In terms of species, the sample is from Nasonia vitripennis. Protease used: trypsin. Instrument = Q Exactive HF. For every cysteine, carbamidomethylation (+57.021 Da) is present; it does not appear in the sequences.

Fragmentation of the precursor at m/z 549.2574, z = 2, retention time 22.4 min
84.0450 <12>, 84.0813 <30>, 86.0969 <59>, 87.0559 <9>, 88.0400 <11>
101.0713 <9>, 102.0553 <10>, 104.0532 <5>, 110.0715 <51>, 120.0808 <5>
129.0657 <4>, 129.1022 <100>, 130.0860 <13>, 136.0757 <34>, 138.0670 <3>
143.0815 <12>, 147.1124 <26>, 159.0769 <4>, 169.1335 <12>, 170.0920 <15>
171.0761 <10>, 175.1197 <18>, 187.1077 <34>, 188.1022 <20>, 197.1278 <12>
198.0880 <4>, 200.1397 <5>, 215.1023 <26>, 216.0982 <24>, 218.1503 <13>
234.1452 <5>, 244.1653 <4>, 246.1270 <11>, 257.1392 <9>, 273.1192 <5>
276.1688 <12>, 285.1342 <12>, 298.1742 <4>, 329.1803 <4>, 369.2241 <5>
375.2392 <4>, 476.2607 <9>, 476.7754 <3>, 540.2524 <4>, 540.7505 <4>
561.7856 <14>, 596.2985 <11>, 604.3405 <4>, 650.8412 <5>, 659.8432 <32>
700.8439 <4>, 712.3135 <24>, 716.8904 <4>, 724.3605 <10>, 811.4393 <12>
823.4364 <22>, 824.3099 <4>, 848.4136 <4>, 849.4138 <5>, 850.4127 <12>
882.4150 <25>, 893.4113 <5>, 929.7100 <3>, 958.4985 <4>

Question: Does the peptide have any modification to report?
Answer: Nope.

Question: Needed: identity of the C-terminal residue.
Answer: Lysine, K.

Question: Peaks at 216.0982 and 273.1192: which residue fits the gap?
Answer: The spacing comes out at 57.0210. That corresponds to glycine (G), residue mass 57.0215.

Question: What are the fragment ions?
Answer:
- y1-H2O, 129.1022
- Imm-L/I, 86.0969
- Imm-Y, 136.0757
- Imm-K-NH3, 84.0813
- y1, 147.1124
- y8, 882.4150
- b2, 216.0982
- y6, 712.3135
- a2, 188.1022
- y1-NH3, 130.0860
- y2, 218.1503
- Imm-E-H2O, 84.0450
- Imm-D, 88.0400
- Imm-E, 102.0553
- a1, 87.0559
- b3, 273.1192
- y2-H2O, 200.1397
- parent-NH3^2+, 540.7505
- b2-H2O, 198.0880
- parent-H2O^2+, 540.2524
- y3-H2O, 329.1803

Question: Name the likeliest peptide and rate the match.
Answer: NTGLYSDEAK
ID confidence: 98%

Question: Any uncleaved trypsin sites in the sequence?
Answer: Count: 0.

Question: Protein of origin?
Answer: Uncharacterized protein (A0A7M7H8W7), residues 489 to 498; number of other genes with the same peptide: 1.

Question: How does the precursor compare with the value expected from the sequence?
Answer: Since the calculated m/z is 549.2591, the error works out to -3.1 ppm.